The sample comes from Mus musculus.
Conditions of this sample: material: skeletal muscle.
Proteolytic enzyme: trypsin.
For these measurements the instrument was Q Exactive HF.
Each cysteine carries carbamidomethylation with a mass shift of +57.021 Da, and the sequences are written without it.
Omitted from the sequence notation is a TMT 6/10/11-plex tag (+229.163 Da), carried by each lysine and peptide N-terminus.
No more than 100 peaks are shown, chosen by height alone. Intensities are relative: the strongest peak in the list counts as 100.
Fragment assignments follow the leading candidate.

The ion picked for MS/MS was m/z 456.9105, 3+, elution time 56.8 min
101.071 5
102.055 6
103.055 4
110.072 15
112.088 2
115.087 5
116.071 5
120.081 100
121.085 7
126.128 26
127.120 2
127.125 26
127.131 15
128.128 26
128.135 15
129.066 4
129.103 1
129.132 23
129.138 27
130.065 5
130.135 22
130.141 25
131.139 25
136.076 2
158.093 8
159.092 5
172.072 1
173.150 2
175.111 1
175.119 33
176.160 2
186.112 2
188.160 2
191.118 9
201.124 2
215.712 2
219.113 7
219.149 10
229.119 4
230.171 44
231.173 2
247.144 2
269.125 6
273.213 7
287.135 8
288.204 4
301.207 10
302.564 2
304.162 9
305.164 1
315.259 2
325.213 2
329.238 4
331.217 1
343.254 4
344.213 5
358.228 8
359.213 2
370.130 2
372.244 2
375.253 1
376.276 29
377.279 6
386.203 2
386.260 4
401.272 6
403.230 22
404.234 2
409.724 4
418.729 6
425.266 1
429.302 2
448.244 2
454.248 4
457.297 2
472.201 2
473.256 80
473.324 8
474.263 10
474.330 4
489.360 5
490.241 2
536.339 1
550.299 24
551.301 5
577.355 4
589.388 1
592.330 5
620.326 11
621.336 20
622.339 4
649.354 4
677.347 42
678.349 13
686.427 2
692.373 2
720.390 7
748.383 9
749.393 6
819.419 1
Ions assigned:
* 101.071 = GA-CO internal
* 102.055 = imm. E
* 112.088 = imm. R-NH3
* 120.081 = imm. F
* 121.085 = imm. F M+1
* 126.128 = reporter
* 127.120 = reporter
* 127.125 = reporter
* 127.131 = reporter
* 128.128 = reporter
* 128.135 = reporter
* 129.066 = GA internal
* 129.132 = reporter
* 129.138 = reporter
* 130.135 = reporter
* 130.141 = reporter
* 131.139 = reporter
* 158.093 = y1-NH3
* 175.119 = y1
* 191.118 = AF-CO internal
* 201.124 = VE-CO internal
* 219.113 = AF internal
* 219.149 = FV-CO internal
* 229.119 = VE internal
* 230.171 = tag ion
* 231.173 = tag ion M+1
* 247.144 = FV internal
* 273.213 = a1
* 287.135 = y2-NH3
* 301.207 = b1
* 304.162 = y2
* 305.164 = y2 M+1
* 358.228 = b2
* 386.203 = y3-NH3
* 403.230 = y3
* 404.234 = y3 M+1
* 473.256 = b3
* 474.263 = b3 M+1
* 550.299 = y4
* 551.301 = y4 M+1
* 592.330 = a4
* 620.326 = b4
* 621.336 = y5
* 622.339 = y5 M+1
* 649.354 = a5
* 677.347 = b5
* 678.349 = b5 M+1
* 692.373 = y6
* 720.390 = a6
* 748.383 = b6
* 749.393 = b6 M+1
* 819.419 = b7
Peptide: AGDFGAAFVER
Assignment confidence: 0.99
Modified residues: only the fixed ones
Molecular formula: C59[13C]4H94N15[15N]O18
Monoisotopic mass: 1367.7037 Da
Bond coverage: 10 of 10
Source protein: 5-oxoprolinase (Oplah, Q8K010)
Position in protein: 605-615
Organism: Mus musculus
Stretches of unproven order: none